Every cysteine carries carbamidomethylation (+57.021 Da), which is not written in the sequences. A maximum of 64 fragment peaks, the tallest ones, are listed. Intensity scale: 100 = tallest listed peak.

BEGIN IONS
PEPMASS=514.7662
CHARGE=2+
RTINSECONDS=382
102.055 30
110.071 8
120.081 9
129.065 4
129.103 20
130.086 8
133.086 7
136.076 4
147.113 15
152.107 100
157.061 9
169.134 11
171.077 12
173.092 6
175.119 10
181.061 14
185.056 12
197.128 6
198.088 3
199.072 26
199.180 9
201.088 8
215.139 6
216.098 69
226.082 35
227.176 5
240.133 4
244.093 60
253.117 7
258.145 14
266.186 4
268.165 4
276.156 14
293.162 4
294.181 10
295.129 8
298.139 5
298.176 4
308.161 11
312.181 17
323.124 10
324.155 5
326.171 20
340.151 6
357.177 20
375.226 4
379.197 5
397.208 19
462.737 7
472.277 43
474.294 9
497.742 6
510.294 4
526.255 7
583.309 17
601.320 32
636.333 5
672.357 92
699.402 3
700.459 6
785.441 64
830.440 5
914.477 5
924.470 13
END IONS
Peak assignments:
147.113  y1 +K
276.156  y2 +E
472.277  y3 +K(cr)
601.320  y4 +E
672.357  y5 +A
785.441  y6 +L
914.477  y7 +E
244.093  b2 +NE
357.177  b3 +L
129.103  y1-H2O
130.086  y1-NH3
258.145  y2-H2O
583.309  y4-H2O
226.082  b2-H2O
340.151  b3-NH3
216.098  a2
173.092  int AE-CO
201.088  int AE
298.176  int EK(cr)-CO
308.161  int EK(cr)-H2O
326.171  int EK(cr)
379.197  int AEK(cr)-H2O
397.208  int AEK(cr)
510.294  int LAEK(cr)
526.255  int AEK(cr)E
102.055  imm E
Peptide: NELAEK(cr)EK, near certain
Modified residues: crotonylation on K6 | Precursor error: -0.7 ppm | Backbone bonds with an ion: 7 of 7 | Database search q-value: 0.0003 | Protein: Cytosol non-specific dipeptidase (pepD, P15288) | Protein's organism: Escherichia coli

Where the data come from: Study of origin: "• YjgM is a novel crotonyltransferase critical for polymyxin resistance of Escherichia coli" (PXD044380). Sample organism: Escherichia coli. The digesting enzyme was trypsin. The mass spectrometer used was Q Exactive, with HCD as the fragmentation method.